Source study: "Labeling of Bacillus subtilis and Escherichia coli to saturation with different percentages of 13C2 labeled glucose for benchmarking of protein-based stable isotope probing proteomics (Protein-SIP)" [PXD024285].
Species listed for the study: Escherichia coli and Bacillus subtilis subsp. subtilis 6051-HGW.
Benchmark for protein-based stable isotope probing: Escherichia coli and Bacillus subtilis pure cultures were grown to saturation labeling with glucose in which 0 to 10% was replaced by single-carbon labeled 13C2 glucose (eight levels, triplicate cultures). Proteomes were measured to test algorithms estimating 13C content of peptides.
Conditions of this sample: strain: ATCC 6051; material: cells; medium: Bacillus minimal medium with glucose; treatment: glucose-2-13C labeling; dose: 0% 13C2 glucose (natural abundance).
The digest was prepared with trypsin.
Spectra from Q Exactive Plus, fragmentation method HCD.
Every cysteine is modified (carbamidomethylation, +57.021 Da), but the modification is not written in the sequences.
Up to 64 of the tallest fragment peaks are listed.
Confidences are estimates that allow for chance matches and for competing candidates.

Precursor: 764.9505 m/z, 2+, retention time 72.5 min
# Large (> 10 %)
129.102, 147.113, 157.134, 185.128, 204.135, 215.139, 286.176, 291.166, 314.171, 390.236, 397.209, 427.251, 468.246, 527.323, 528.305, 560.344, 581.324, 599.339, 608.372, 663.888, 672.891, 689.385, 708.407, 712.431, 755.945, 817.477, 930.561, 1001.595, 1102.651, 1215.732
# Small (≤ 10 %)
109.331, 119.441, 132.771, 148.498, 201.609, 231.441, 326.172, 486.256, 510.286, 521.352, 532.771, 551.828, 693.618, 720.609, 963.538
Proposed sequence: LAELTALKEGLVSGK, 99%
Calculated mass: 1527.8872 Da | Explained intensity: 87% | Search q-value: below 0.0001 | Observed mass: 1527.886 Da | Order taken from the database: G10-L11
Peaks accounted for:
129.102	y1-H2O
147.113	y1
157.134	a2
185.128	b2
204.135	y2
215.139	LT internal
286.176	a3
291.166	y3
314.171	b3
390.236	y4
427.251	b4
510.286	b5-H2O
528.305	b5
551.828	y11++
560.344	y6
581.324	b6-H2O
599.339	b6
608.372	y12++
663.888	y13-H2O++
672.891	y13++
689.385	y7
708.407	y14++
712.431	b7
755.945	parent-H2O++
817.477	y8
930.561	y9
1001.595	y10
1102.651	y11
1215.732	y12